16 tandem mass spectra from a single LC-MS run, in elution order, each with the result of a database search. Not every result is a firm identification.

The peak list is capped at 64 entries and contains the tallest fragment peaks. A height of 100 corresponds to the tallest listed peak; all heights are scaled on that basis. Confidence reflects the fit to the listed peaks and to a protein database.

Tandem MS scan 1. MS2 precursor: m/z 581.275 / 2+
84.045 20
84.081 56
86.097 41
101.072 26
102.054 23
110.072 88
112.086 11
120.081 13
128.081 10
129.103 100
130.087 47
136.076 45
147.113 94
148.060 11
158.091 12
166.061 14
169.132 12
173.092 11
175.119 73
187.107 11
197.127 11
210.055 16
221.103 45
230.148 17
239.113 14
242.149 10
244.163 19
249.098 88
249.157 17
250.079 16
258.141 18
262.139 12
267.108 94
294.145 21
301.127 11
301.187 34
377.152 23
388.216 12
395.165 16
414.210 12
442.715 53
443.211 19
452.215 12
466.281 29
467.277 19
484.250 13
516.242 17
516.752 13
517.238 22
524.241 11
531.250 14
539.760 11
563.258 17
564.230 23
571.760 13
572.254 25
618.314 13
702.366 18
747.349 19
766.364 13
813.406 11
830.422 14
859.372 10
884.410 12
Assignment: EHQNSLSAM(ox)K selected as M+1
Estimated confidence: 99%
Next best: none
PTMs: oxidation on M9
Chemical formula: C46H77N15O18S
Monoisotopic mass: 1159.5292 Da
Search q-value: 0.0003
Fragment matches: y1 = 147.113; y2 = 294.145; y4 = 452.215; y7 = 766.364; y9²⁺ = 516.242; b2 = 267.108; b3 = 395.165; y1-H2O = 129.103; y1-NH3 = 130.087; y2-CH4SO = 230.148; y3-CH4SO = 301.187; y4-CH4SO = 388.216; y9-CH4SO²⁺ = 484.250; b2-H2O = 249.098; b3-H2O = 377.152; a1 = 102.054; a2 = 239.113; prec-H2O²⁺ = 571.760; prec-NH3²⁺ = 572.254; immonium E-H2O = 84.045; immonium K-NH3 = 84.081; immonium L/I = 86.097; immonium Q = 101.072; immonium H = 110.072

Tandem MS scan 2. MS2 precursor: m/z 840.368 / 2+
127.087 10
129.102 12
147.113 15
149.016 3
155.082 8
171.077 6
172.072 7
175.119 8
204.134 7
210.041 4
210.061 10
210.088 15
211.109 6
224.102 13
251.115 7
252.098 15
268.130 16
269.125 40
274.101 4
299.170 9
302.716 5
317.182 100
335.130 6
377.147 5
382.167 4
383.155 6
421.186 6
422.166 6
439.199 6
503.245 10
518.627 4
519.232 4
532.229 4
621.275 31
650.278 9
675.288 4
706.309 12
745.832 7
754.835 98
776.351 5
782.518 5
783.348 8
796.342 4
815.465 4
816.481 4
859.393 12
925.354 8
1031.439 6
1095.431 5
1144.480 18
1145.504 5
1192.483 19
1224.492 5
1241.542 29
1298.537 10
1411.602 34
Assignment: NGPP(ox)GPP(ox)GDNGGQGEP(ox)GK
Estimated confidence: 75%
Next best: something else [25%]
Fragment matches: y1 = 147.113; y2 = 204.134; y3 = 317.182; y5 = 503.245; y9 = 859.393; y11 = 1031.439; y12 = 1144.480; y13 = 1241.542; y13²⁺ = 621.275; y15 = 1411.602; y16²⁺ = 754.835; y17²⁺ = 783.348; b2 = 172.072; b3 = 269.125; b4 = 382.167; b5 = 439.199; b8 = 706.309; y1-H2O = 129.102; y3-H2O = 299.170; y16-H2O²⁺ = 745.832; b3-H2O = 251.115; b3-NH3 = 252.098; b5-H2O = 421.186; b5-NH3 = 422.166; internal-GP-CO = 127.087; internal-GP = 155.082; internal-P(ox)G = 171.077; internal-PP(ox) = 211.109; internal-GPP(ox) = 268.130; internal-PP(ox)GD = 383.155

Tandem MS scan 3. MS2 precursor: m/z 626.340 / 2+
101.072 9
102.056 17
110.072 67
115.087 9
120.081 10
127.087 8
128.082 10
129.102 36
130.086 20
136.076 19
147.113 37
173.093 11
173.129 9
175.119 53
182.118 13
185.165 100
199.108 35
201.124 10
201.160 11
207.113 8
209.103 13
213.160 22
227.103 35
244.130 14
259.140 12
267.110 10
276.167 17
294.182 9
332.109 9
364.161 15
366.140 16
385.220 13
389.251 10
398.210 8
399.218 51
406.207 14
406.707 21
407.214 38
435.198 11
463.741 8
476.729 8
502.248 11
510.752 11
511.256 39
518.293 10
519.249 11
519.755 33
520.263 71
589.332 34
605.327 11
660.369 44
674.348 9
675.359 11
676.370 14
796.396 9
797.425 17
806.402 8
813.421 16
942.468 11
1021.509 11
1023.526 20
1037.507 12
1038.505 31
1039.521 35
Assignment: LVPEH(ox)AAELTR
Estimated confidence: 65%
Next best: LVP(ox)EHAAELTR [5%]; something else [30%]
Fragment matches (first sequence): y1 = 175.119; y2 = 276.167; y3 = 389.251; y4 = 518.293; y5 = 589.332; y6 = 660.369; y7 = 813.421; y7²⁺ = 407.214; y8 = 942.468; y9 = 1039.521; y9²⁺ = 520.263; b2 = 213.160; y2-NH3 = 259.140; y7-NH3 = 796.396; y7-H2O²⁺ = 398.210; y9-H2O = 1021.509; y9-H2O²⁺ = 511.256; a2 = 185.165; internal-PE-CO = 199.108; internal-PE = 227.103; immonium E = 102.056; immonium H = 110.072

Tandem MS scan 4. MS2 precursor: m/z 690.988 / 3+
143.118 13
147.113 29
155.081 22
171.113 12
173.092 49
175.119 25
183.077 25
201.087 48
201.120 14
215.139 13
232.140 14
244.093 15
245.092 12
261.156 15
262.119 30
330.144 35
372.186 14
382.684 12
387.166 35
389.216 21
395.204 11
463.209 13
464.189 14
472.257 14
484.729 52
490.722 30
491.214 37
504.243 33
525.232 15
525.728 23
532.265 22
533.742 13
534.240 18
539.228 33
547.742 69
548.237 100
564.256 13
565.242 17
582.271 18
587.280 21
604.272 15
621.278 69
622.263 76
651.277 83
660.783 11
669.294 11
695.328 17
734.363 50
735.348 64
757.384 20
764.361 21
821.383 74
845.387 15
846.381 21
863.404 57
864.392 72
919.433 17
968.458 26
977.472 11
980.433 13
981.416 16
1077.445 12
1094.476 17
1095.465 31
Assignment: TGVHHYN(deam)GNNIELGTAC(cam)GR
Estimated confidence: 40%
Next best: TGVHHYNGN(deam)NIELGTAC(cam)GR [25%]; TGVHHYNGNN(deam)IELGTAC(cam)GR [10%]; something else [25%]
Fragment matches (first sequence): y1 = 175.119; y2 = 232.140; y4 = 463.209; y5 = 564.256; y6 = 621.278; y7 = 734.363; y8 = 863.404; b4 = 395.204; b5 = 532.265; b6 = 695.328; b9 = 981.416; b9²⁺ = 491.214; b10 = 1095.465; b10²⁺ = 548.237; b12²⁺ = 669.294; y8-H2O = 845.387; y8-NH3 = 846.381; b10-H2O = 1077.445; b10-H2O²⁺ = 539.228; b12-NH3²⁺ = 660.783

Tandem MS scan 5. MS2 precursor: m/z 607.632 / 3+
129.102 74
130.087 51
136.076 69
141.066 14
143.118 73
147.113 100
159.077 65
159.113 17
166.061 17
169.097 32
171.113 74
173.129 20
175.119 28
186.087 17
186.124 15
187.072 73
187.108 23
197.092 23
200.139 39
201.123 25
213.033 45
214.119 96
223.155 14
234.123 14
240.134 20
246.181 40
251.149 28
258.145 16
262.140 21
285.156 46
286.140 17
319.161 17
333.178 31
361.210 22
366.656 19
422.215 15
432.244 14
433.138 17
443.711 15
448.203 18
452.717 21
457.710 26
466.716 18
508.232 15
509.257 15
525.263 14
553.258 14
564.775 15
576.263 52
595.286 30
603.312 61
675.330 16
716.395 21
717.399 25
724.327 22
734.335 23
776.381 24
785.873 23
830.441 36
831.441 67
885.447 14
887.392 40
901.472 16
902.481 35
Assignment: LHDLH(cam)GDSITVGADGEK
Estimated confidence: 60%
Next best: LHDLHGD(cam)SITVGADGEK [5%]; something else [35%]
Fragment matches (first sequence): y1 = 147.113; y3 = 333.178; y4 = 448.203; y6 = 576.263; y7 = 675.330; y8 = 776.381; y15²⁺ = 785.873; b2 = 251.149; b4²⁺ = 240.134; b8²⁺ = 466.716; y1-H2O = 129.102; y1-NH3 = 130.087; y2-H2O = 258.145; b8-H2O²⁺ = 457.710; b10-H2O²⁺ = 564.775; a2 = 223.155

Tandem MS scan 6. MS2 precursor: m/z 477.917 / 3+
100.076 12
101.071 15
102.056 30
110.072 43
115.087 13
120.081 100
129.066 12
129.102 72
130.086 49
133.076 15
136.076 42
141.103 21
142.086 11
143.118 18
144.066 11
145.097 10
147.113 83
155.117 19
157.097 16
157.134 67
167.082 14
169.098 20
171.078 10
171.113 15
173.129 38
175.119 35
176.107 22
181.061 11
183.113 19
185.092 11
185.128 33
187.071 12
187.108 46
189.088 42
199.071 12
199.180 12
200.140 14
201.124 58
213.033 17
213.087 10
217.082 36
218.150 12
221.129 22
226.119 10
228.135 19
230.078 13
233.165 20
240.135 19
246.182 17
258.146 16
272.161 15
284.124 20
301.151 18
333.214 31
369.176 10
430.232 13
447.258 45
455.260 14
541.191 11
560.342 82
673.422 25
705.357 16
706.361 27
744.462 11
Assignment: LSEEDNAILNK(cm)K
Estimated confidence: 75%
Next best: something else [25%]
Fragment matches: y1 = 147.113; y2 = 333.214; y3 = 447.258; y4 = 560.342; y5 = 673.422; y6 = 744.462; b2 = 201.124; y1-H2O = 129.102; y1-NH3 = 130.086; y3-NH3 = 430.232; y4-NH3²⁺ = 272.161; b2-H2O = 183.113; a2 = 173.129; immonium E = 102.056

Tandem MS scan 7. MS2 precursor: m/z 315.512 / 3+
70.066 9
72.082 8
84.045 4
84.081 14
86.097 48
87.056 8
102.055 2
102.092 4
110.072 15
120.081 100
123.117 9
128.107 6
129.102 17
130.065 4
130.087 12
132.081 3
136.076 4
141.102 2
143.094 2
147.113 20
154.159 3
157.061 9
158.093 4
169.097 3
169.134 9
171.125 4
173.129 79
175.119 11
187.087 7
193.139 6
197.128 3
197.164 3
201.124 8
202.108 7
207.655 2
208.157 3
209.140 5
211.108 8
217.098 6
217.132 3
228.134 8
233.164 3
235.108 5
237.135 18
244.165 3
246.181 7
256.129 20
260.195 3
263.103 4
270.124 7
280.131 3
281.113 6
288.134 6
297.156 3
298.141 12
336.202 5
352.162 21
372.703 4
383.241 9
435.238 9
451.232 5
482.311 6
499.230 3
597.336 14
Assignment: SLFDVHVK
Estimated confidence: 99%
Next best: none
PTMs: none
Chemical formula: C44H69N11O12
Monoisotopic mass: 943.5127 Da
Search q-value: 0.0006
Cleavage: one end was not made by the enzyme
Fragment matches: y1 = 147.113; y2 = 246.181; y3 = 383.241; y4 = 482.311; y5 = 597.336; y6²⁺ = 372.703; b2 = 201.124; y1-H2O = 129.102; y1-NH3 = 130.087; a2 = 173.129; internal-VH-CO = 209.140; internal-FD-CO = 235.108; internal-VH = 237.135; internal-FD = 263.103; internal-VHV = 336.202; internal-DVH = 352.162; internal-DVHV = 451.232; internal-FDVH = 499.230; immonium V = 72.082; immonium K-NH3 = 84.081; immonium L/I = 86.097; immonium H = 110.072; immonium F = 120.081

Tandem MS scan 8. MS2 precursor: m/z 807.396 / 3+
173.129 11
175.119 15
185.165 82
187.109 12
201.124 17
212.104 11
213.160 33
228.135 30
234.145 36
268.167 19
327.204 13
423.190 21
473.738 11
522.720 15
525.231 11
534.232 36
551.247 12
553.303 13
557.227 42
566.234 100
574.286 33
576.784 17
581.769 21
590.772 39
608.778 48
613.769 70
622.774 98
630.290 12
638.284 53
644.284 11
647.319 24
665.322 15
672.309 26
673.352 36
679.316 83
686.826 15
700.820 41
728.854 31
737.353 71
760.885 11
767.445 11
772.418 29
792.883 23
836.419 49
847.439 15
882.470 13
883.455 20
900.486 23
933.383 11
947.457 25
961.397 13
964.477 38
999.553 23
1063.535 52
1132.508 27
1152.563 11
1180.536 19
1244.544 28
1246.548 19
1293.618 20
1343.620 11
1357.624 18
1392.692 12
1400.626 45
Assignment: MM(diox)HTRPEESLLVQVVSQM(ox)EK
Estimated confidence: 50%
Next best: M(diox)MHTRPEESLLVQVVSQM(ox)EK [35%]; something else [15%]
Fragment matches (first sequence): y3 = 423.190; y4 = 551.247; y5 = 638.284; y6 = 737.353; y7 = 836.419; y8 = 964.477; y9 = 1063.535; b8²⁺ = 522.720; b9²⁺ = 566.234; b10 = 1244.544; b10²⁺ = 622.774; b11 = 1357.624; b11²⁺ = 679.316; b12²⁺ = 728.854; b13²⁺ = 792.883; y4-NH3 = 534.232; y5-CH4SO = 574.286; y6-CH4SO = 673.352; y7-CH4SO = 772.418; y8-CH4SO = 900.486; y8-NH3 = 947.457; y8-H2O²⁺ = 473.738; y9-CH4SO = 999.553; b9-H2O²⁺ = 557.227; b10-H2O²⁺ = 613.769; internal-SL-CO = 173.129; internal-LV-CO = 185.165; internal-VS = 187.109; internal-SL = 201.124; internal-LV = 213.160; internal-VQ = 228.135; internal-VQV = 327.204

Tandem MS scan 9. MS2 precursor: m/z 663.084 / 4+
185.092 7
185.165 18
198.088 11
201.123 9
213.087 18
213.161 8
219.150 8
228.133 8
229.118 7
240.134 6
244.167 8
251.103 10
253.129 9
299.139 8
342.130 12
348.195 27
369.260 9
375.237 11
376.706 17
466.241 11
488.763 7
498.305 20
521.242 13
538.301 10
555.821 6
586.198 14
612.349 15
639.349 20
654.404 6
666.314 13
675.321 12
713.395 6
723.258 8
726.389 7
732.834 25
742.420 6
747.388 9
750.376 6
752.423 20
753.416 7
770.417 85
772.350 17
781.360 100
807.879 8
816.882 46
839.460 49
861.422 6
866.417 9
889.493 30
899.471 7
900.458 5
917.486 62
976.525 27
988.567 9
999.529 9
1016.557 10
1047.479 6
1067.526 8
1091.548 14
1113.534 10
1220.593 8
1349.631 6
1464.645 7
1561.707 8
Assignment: RLVENTGFVAPDEEDHSLTYSIR selected as M+1
Estimated confidence: 99%
Next best: none
PTMs: none
Chemical formula: C115H178N32O40
Monoisotopic mass: 2647.2878 Da
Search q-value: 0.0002
Fragment matches: y3 = 375.237; y4 = 538.301; y5 = 639.349; y6 = 752.423; y7 = 839.460; y8 = 976.525; y8²⁺ = 488.763; y9 = 1091.548; y10 = 1220.593; y11 = 1349.631; y11²⁺ = 675.321; y12 = 1464.645; y12²⁺ = 732.834; y13 = 1561.707; y13²⁺ = 781.360; y13³⁺ = 521.242; y14²⁺ = 816.882; y15²⁺ = 866.417; b3 = 369.260; b4 = 498.305; b5 = 612.349; b6 = 713.395; b7 = 770.417; b8 = 917.486; b9 = 1016.557; y11-H2O²⁺ = 666.314; y13-H2O²⁺ = 772.350; y14-H2O²⁺ = 807.879; b6-H2O²⁺ = 348.195; b7-H2O²⁺ = 376.706; b8-H2O = 899.471; b8-NH3 = 900.458; b9-NH3 = 999.529; b19-NH3²⁺ = 1047.479; a7 = 742.420; a8 = 889.493; internal-PD-CO = 185.092; internal-LV-CO = 185.165; internal-SL = 201.123; internal-PD = 213.087; internal-LV = 213.161; internal-VE = 229.118; internal-YS = 251.103; internal-PDE = 342.130; internal-PDEED = 586.198; internal-PDEEDH = 723.258

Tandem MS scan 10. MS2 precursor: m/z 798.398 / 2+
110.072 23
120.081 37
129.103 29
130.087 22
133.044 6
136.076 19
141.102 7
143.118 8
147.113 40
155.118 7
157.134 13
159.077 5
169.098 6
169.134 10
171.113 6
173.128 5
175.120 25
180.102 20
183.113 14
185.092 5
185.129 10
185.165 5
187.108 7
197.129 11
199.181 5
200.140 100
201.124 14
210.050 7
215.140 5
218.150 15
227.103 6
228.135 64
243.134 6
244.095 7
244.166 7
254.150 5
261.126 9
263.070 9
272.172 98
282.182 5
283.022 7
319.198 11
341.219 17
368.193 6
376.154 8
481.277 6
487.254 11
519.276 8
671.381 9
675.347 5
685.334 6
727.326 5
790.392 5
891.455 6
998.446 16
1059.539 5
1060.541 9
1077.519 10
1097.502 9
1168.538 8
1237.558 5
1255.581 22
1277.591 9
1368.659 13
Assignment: NILSAVGVDADAETAK plus a sodium ion in place of a proton (+21.982 Da), site not determined
Estimated confidence: 90%
Next best: none
Fragment matches: y1 = 147.113; y2 = 218.150; y3 = 319.198; y5 = 519.276; y7 = 727.326; y10 = 998.446; y11 = 1097.502; y12 = 1168.538; y13 = 1255.581; y14 = 1368.659; b2 = 228.135; b3 = 341.219; b11 = 1077.519; b13 = 1277.591; y1-H2O = 129.103; y1-NH3 = 130.087; y2-NH3 = 201.124; y13-H2O = 1237.558; b5-H2O = 481.277; a2 = 200.140; internal-AV-CO = 143.118; internal-SA = 159.077; internal-AV = 171.113

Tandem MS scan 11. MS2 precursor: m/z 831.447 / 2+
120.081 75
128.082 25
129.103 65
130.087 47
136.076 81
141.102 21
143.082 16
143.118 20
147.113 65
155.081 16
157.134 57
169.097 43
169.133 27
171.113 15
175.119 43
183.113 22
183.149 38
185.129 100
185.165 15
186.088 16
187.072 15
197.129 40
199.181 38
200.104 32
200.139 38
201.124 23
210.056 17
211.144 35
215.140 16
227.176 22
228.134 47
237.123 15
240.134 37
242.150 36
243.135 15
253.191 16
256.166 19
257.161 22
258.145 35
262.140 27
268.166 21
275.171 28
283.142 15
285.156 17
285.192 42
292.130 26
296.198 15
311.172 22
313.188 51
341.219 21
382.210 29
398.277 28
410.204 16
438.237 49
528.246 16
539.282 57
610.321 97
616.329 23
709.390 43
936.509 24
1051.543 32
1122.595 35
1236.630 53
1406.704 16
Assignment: LAAGLNADNLVATYQK
Estimated confidence: 99%
Next best: none
PTMs: none
Chemical formula: C73H120N20O24
Monoisotopic mass: 1660.8784 Da
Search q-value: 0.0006
Cleavage: one end was not made by the enzyme
Fragment matches: y1 = 147.113; y2 = 275.171; y3 = 438.237; y4 = 539.282; y5 = 610.321; y6 = 709.390; y8 = 936.509; y9 = 1051.543; y11 = 1236.630; b2 = 185.129; b3 = 256.166; b4 = 313.188; y1-H2O = 129.103; y1-NH3 = 130.087; y2-H2O = 257.161; y2-NH3 = 258.145; a2 = 157.134; a4 = 285.192; internal-AA = 143.082; internal-GL-CO = 143.118; internal-GL = 171.113; internal-NA = 186.088; internal-AD = 187.072; internal-AAG = 200.104; internal-LN-CO = 200.139; internal-LN = 228.134; internal-AGL = 242.150; internal-GLN = 285.156; internal-YQ = 292.130; immonium Y = 136.076

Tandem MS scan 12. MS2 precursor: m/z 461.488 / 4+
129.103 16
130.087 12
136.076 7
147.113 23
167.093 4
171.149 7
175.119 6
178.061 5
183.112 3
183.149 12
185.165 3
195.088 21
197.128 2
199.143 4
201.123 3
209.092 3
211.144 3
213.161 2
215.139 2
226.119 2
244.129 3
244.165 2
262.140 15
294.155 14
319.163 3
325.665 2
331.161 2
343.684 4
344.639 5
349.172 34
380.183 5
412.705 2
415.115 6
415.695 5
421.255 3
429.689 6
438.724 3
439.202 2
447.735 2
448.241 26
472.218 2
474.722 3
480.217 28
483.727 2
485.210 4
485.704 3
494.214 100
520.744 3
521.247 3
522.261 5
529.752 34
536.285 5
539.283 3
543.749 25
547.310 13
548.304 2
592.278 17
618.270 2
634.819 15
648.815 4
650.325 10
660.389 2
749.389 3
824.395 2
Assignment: GHVIDQVAEVPLVVSDK + a calcium ion in place of two protons (+37.947 Da) (site open)
Estimated confidence: 90%
Next best: none
Fragment matches: y1 = 147.113; y2 = 262.140; y3 = 349.172; y4 = 448.241; y5 = 547.310; y6 = 660.389; b2 = 195.088; b3 = 294.155; b5 = 522.261; b6 = 650.325; b6²⁺ = 325.665; b7 = 749.389; b9²⁺ = 494.214; b10²⁺ = 543.749; b11²⁺ = 592.278; b12²⁺ = 648.815; y1-H2O = 129.103; y1-NH3 = 130.087; y2-H2O = 244.129; y3-H2O = 331.161; b9-H2O²⁺ = 485.210; b9-NH3²⁺ = 485.704; a2 = 167.093; internal-VV-CO = 171.149; internal-PL-CO = 183.149; internal-VI-CO = 185.165; internal-VP = 197.128; internal-VV = 199.143; internal-PL = 211.144; internal-VI = 213.161

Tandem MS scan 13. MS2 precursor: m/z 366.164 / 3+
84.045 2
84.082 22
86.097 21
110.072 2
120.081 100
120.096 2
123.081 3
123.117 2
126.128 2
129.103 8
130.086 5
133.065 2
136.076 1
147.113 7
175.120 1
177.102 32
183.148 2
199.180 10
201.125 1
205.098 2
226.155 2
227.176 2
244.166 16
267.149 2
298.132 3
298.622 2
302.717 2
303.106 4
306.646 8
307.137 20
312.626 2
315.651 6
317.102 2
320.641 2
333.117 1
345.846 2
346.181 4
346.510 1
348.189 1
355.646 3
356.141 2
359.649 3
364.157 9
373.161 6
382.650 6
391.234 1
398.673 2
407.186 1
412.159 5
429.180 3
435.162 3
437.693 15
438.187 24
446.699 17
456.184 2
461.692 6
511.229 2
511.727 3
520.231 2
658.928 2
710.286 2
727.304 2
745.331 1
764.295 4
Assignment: GFFDQAFVK with a calcium ion in place of two protons (+37.947 Da); the site is not settled
Estimated confidence: 85%
Next best: something else [15%]
Fragment matches: y1 = 147.113; y6 = 745.331; y6²⁺ = 373.161; y7²⁺ = 446.699; y7³⁺ = 298.132; y8²⁺ = 520.231; b2 = 205.098; y1-H2O = 129.103; y1-NH3 = 130.086; y6-H2O = 727.304; y6-H2O²⁺ = 364.157; y7-H2O²⁺ = 437.693; y7-NH3²⁺ = 438.187; y8-H2O²⁺ = 511.229; y8-NH3²⁺ = 511.727; a2 = 177.102; immonium Q-NH3 = 84.045; immonium K-NH3 = 84.082; immonium F = 120.081

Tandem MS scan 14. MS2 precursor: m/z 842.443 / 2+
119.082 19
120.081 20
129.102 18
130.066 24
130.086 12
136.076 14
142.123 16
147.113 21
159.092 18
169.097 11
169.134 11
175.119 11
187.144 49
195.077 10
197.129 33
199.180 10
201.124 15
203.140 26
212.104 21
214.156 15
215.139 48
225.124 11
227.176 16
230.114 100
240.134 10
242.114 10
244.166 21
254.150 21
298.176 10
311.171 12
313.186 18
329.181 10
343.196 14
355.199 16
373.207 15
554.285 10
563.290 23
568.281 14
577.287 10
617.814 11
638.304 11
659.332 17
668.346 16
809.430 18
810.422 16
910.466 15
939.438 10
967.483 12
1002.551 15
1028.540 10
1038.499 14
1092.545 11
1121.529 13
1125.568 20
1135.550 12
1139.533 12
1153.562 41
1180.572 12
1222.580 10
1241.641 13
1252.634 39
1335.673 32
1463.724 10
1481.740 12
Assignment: LTGTLEGHTGWVTQIA
Estimated confidence: 99%
Next best: none
PTMs: none
Chemical formula: C75H118N20O24
Monoisotopic mass: 1682.8628 Da
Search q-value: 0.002
Cleavage: one end was not made by the enzyme
Fragment matches: y2 = 203.140; b2 = 215.139; b4 = 373.207; b9 = 910.466; b10 = 967.483; b11 = 1153.562; b11²⁺ = 577.287; b12 = 1252.634; b14 = 1481.740; y3-H2O = 313.186; y11-H2O = 1180.572; b2-H2O = 197.129; b3-H2O = 254.150; b4-H2O = 355.199; b11-H2O = 1135.550; b11-H2O²⁺ = 568.281; b12-H2O²⁺ = 617.814; b13-H2O = 1335.673; b13-H2O²⁺ = 668.346; b14-H2O = 1463.724; a2 = 187.144; a3 = 244.166; a11 = 1125.568; internal-VT = 201.124; internal-TQ-H2O = 212.104; internal-TQ = 230.114; internal-VTQ-H2O = 311.171; internal-VTQ = 329.181; internal-TQI = 343.196; immonium W = 159.092

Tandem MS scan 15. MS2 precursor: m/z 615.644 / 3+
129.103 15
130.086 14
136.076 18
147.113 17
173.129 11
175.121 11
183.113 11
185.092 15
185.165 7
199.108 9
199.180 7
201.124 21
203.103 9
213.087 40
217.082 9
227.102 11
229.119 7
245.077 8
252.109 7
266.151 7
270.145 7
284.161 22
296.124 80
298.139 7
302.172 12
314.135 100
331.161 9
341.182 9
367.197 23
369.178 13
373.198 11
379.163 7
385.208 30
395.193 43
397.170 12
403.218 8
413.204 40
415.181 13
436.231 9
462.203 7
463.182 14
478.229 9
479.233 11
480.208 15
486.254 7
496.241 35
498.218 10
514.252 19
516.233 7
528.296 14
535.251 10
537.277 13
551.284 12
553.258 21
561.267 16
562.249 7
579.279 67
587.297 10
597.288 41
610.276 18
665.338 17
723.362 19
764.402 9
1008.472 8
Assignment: NHGGLMIIDEVQTGFGR selected as M+1
Estimated confidence: 90%
Next best: none
PTMs: none
Chemical formula: C79H126N24O25S
Monoisotopic mass: 1842.9047 Da
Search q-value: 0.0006
Fragment matches: y1 = 175.121; y4 = 436.231; y5 = 537.277; y6 = 665.338; y7 = 764.402; y9 = 1008.472; b2 = 252.109; b5 = 479.233; b6 = 610.276; b7 = 723.362; b5-NH3 = 462.203

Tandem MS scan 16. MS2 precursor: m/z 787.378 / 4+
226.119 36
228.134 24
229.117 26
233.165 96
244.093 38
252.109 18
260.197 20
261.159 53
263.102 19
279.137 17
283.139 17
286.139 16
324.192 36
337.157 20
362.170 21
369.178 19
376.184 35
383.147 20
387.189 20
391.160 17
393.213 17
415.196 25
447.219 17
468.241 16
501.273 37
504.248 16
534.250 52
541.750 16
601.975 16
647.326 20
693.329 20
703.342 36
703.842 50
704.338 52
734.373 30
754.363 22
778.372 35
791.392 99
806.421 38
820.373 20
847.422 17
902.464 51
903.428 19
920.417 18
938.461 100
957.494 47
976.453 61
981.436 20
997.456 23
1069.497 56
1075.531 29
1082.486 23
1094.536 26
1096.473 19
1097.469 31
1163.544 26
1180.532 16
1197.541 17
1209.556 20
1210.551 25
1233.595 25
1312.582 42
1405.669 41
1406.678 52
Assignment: AQHIDQLM(ox)EMEPQLEELHPDELENIK selected as M+1
Estimated confidence: 85%
Next best: something else [15%]
PTMs: oxidation on M8
Chemical formula: C134H213N35O48S2
Monoisotopic mass: 3144.4744 Da
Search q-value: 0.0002
Fragment matches: y2 = 260.197; y8 = 957.494; y9 = 1094.536; y15²⁺ = 902.464; y15³⁺ = 601.975; b3 = 337.157; b5²⁺ = 283.139; b6 = 693.329; b7 = 806.421; b9 = 1082.486; b9²⁺ = 541.750

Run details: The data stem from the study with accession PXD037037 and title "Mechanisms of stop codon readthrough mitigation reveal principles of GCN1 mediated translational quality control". The study covers Caenorhabditis elegans and Homo sapiens. Cleaved with trypsin. Run on Q Exactive HF, fragmented with HCD.